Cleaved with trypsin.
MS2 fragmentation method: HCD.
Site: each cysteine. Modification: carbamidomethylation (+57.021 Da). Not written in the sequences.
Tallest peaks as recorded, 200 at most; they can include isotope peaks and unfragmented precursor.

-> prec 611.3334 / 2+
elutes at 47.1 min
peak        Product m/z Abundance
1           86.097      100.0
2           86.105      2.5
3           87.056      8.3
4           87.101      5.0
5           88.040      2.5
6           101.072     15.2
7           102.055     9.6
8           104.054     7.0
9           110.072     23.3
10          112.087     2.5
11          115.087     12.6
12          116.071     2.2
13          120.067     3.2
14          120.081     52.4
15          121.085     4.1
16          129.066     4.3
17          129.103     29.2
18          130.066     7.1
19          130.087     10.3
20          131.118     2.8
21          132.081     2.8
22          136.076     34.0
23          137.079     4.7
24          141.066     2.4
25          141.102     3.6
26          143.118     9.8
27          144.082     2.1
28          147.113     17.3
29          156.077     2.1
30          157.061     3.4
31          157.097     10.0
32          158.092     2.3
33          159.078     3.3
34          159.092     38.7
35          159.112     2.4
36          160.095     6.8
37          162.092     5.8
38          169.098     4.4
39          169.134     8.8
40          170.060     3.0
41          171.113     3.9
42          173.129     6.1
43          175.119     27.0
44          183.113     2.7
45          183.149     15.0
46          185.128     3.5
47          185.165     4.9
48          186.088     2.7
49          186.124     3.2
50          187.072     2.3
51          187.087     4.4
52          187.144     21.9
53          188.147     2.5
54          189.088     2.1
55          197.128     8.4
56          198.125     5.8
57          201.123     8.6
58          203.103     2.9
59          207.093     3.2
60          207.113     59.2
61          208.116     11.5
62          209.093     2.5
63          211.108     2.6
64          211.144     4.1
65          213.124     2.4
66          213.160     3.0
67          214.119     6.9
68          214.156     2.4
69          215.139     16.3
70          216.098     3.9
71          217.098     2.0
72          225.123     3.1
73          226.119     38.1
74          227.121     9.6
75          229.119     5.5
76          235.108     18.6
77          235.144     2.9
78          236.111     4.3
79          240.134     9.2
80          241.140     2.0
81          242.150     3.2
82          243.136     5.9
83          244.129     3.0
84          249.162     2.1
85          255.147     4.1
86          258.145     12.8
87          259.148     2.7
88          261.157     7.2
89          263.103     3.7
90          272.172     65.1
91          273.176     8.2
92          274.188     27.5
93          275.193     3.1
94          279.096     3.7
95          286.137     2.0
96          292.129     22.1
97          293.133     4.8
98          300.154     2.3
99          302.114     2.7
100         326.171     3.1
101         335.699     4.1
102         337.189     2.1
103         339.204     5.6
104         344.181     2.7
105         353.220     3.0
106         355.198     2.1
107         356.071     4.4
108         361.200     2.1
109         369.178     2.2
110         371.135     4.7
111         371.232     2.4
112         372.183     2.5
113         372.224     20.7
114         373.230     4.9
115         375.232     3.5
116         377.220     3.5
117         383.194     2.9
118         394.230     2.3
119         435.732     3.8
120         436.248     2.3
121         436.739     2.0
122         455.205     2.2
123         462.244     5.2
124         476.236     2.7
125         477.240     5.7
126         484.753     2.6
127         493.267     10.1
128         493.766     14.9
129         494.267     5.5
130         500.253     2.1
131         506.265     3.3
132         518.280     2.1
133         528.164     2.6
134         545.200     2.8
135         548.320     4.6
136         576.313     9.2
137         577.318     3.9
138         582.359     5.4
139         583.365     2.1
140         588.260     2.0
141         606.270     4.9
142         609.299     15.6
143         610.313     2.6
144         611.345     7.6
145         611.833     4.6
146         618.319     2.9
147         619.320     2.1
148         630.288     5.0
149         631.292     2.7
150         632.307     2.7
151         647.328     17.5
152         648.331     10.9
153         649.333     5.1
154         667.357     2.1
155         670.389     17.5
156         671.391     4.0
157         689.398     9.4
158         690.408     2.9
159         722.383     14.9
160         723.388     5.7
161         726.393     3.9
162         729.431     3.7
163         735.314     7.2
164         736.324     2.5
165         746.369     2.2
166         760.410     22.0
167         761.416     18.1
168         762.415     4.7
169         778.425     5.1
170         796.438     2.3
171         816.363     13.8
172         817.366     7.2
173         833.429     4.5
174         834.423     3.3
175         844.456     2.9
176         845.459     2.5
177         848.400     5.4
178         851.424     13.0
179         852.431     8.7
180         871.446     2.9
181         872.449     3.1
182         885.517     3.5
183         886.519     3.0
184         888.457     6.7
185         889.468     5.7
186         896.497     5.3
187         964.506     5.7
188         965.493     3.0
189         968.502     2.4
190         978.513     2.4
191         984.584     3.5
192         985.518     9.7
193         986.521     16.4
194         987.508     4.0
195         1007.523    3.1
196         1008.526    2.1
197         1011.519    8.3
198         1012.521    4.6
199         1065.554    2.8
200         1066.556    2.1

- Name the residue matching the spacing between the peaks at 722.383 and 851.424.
  Gap: 129.041 | Match: glutamate (E) | Residue mass: 129.043

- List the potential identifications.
  GVTLEIGYDVR (confidence 90%)

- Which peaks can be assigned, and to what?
  175.119 = y1, 274.188 = y2, 609.299 = y5, 722.383 = y6, 851.424 = y7, 964.506 = y8, 1065.554 = y9, 157.097 = b2, 258.145 = b3, 371.232 = b4, 158.092 = y1-17, 372.183 = y3-17, 240.134 = b3-18, 353.220 = b4-18, 129.103 = a2, 300.154 = EIG internal, 326.171 = TLE-18 internal, 344.181 = TLE internal, 86.097 = immonium L/I, 88.040 = immonium D, 102.055 = immonium E, 112.087 = immonium R-17, 136.076 = immonium Y, 87.101 = immonium L/I 13C, 137.079 = immonium Y 13C, 241.140 = b3-18 13C, 259.148 = b3 13C, 275.193 = y2 13C, 723.388 = y6 13C, 852.431 = y7 13C, 1066.556 = y9 13C